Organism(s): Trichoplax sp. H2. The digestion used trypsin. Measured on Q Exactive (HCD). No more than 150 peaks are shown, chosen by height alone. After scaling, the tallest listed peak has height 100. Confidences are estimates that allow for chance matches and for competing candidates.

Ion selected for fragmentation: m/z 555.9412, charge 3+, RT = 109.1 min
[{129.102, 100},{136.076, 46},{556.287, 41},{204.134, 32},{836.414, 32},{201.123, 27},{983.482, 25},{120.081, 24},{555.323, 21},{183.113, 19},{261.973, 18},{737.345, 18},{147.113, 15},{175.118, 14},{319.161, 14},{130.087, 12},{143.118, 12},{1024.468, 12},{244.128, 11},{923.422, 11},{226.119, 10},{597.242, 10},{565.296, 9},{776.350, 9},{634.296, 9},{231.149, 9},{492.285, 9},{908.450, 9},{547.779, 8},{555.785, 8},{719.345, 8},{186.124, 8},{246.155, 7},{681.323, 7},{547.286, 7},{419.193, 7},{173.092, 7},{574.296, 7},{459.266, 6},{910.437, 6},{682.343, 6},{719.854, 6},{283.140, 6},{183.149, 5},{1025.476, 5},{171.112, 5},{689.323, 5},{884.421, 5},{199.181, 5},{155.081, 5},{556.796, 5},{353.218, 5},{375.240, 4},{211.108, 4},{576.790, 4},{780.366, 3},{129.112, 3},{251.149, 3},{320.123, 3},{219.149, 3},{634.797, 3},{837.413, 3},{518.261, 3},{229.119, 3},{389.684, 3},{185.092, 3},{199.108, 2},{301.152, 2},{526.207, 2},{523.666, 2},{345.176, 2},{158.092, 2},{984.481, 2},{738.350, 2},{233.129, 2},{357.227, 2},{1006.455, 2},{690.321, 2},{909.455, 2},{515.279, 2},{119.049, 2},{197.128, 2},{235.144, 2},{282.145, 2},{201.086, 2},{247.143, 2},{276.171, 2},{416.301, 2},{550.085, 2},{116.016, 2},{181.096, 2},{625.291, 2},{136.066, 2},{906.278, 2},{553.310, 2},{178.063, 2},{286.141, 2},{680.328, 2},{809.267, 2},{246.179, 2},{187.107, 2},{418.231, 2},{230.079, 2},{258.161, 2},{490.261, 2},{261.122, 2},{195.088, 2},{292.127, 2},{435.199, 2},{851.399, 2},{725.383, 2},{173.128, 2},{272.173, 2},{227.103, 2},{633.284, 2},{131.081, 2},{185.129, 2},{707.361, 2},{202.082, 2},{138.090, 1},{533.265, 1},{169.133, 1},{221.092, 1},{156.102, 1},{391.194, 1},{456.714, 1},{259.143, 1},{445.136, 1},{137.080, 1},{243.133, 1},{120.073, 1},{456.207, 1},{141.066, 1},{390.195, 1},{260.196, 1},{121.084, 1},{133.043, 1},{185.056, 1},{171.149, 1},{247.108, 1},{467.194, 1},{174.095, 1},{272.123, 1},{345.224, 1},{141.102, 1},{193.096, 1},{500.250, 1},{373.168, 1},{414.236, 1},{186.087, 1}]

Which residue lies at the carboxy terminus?
Arginine, symbol R.

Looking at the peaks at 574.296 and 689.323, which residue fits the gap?
The match is aspartate (D): gap 115.027, residue mass 115.027.

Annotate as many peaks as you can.
y1+ +R = 175.12; y2+ +A = 246.16; y3+ +V = 345.22; y4+ +N = 459.27; y5+ +D = 574.30; y6+ +D = 689.32; y7+ +S = 776.35; y8+ +F = 923.42; y9+ +T = 1024.47; y10++ +K = 576.79; y11++ +D = 634.30; y13++ +AV = 719.35; b2+ +EV = 229.12; y1-NH3+ = 158.09; y9-H2O+ = 1006.46; y11-H2O++ = 625.29; b2-H2O+ = 211.11; b3-H2O+ = 282.15; b7-H2O+ = 725.38; b14-H2O++ = 737.35; a2+ = 201.12; int(AVD) = 286.14; int(DKT) = 345.18; int(AVDK) = 414.24; imm F = 120.08; imm R = 129.11; imm F M+1 = 121.08; y11++ M+1 = 634.80; y6+ M+1 = 690.32; y9+ M+1 = 1025.48

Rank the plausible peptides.
  EVAVDKTFSDDNVAR (confidence 0.99)
Probably mixed in: KFVGDFVDGK, charge 2, m/z 556.29; its peaks: y1+ = 147.11; y2+ = 204.13; b2+ = 276.17; y3+ = 319.16; b3+ = 375.24; y4+ = 418.23; b5+ = 547.29; y5+ = 565.30; y6+ = 680.33; y8+ = 836.41; b8+ = 908.45; y9+ = 983.48